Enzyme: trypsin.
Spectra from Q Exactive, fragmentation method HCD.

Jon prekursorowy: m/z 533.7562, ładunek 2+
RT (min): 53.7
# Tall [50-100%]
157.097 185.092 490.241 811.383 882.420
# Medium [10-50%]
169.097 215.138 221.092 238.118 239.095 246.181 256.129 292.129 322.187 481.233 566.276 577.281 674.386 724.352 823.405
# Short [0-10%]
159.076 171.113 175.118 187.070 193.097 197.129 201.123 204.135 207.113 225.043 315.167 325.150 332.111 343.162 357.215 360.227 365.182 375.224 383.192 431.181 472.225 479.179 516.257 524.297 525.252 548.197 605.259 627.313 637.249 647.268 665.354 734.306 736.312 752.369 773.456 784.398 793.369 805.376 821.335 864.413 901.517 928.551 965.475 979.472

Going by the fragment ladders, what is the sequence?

Precursor m/z = 533.7562, charge = 2+, neutral mass = 1065.498 Da.

y ladder, starting at 19.018 for water plus a proton, read from the C-terminus:
y2 246.181: +227.163 = a gap that fits K + V (order open)
y3 375.224: +129.043 = E
y5 577.281: +202.057 = a gap that fits D + S (order open)
y6 724.352: +147.071 = F
y7 811.383: +87.031 = S
y8 882.420: +71.037 = A
y9 979.472: +97.052 = P
Intact peptide (MH+) less the final y ion: 87.03 = S

b ions read from the N-terminal end; the starting point is a proton (1.007):
b2 185.092: +184.085 = a gap that fits P + S (order open)
b3 256.129: +71.037 = A
b4 343.162: +87.033 = S
b? 821.335: +478.173 = a gap, not read here
Subtracting water and the last b ion from MH+: 227.16 = a gap that fits K + V (order open)

From these steps alone: SPASF[202.057 Da]E[227.163 Da].

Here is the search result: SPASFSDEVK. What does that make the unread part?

202.057 = SD (calculated 202.059)
227.163 = VK (calculated 227.163)
Peptide mass: 1065.498 Da (calculated).

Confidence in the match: 99%
Explained peaks:
- 157.097: a2
- 159.076: internal-AS
- 169.097: internal-PA
- 185.092: b2
- 238.118: b3-H2O
- 246.181: y2
- 256.129: b3
- 315.167: a4
- 325.150: b4-H2O
- 332.111: internal-SDE
- 343.162: b4
- 357.215: y3-H2O
- 375.224: y3
- 479.179: internal-FSDE
- 481.233: y9-H2O++
- 577.281: y5
- 605.259: internal-PASFSD
- 724.352: y6
- 793.369: y7-H2O
- 811.383: y7
- 821.335: b8
- 864.413: y8-H2O
- 882.420: y8
- 979.472: y9